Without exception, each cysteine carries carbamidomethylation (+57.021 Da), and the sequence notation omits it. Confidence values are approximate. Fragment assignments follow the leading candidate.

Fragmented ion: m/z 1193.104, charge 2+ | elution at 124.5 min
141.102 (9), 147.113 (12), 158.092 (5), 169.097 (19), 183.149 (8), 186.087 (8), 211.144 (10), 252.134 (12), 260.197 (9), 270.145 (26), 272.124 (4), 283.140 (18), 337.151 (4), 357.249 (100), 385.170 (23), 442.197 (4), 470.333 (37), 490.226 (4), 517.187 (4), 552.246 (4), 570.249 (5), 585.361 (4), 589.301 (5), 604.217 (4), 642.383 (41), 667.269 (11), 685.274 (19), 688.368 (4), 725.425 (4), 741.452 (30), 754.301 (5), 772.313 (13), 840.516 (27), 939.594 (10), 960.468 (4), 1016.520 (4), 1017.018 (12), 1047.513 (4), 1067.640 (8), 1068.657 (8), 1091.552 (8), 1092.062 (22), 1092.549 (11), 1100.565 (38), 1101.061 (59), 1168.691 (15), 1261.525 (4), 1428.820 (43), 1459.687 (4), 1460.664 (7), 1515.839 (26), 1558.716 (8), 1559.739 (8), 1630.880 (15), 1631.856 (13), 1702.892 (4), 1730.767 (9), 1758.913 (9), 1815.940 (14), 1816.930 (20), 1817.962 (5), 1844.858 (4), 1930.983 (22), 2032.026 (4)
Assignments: internal AP-CO 141.102, y1+ 147.113, a2+ 158.092, internal AP 169.097, internal IP-CO 183.149, b2+ 186.087, internal IP 211.144, internal PAT-H2O 252.134, y2+ 260.197, internal PAT 270.145, internal VGD 272.124, b3+ 283.140, b4-NH3+ 337.151, y3+ 357.249, internal PATN(deam) 385.170, y4+ 470.333, internal PYTQ 490.226, b6-H2O+ 552.246, b6+ 570.249, y5+ 585.361, internal PYTQV 589.301, y6+ 642.383, b8-NH3+ 667.269, internal PYTQVV 688.368, y7+ 741.452, y8+ 840.516, y9+ 939.594, y20++ 1016.520, y10+ 1067.640, y22-H2O++ 1091.552, y22-NH3++ 1092.062, y22++ 1100.565, y22++ 13C 1101.061, y11+ 1168.691, y13+ 1428.820, y14+ 1515.839, y15+ 1630.880, y17+ 1758.913, y18+ 1815.940, y18+ 13C 1816.930, y19+ 1930.983, y20+ 2032.026
Best candidate: NAPATN(deam)GGADSPYTQVVVGDIPLK
Est. probability: 99%
Other possibilities: none
Modified residues: deamidation on N6
Formula: C104H165N27O37
Monoisotopic mass: 2384.1860 Da
Matched intensity: 83%
Cleavages seen: 20 of 23
Source protein: PilZ domain-containing protein (B9G79_16480, A0A1Z3NC90)
Stretches of unproven order: N1-A2, G8-A9, P12-Y13

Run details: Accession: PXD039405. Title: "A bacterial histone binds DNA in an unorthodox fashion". Conditions of this sample: organism: Bdellovibrio bacteriovorus; material: cells; extract: whole cell extract; method: Q Exactive, HCD, 120 min gradient. Proteins were cut into peptides with trypsin. How were the ions fragmented? By HCD.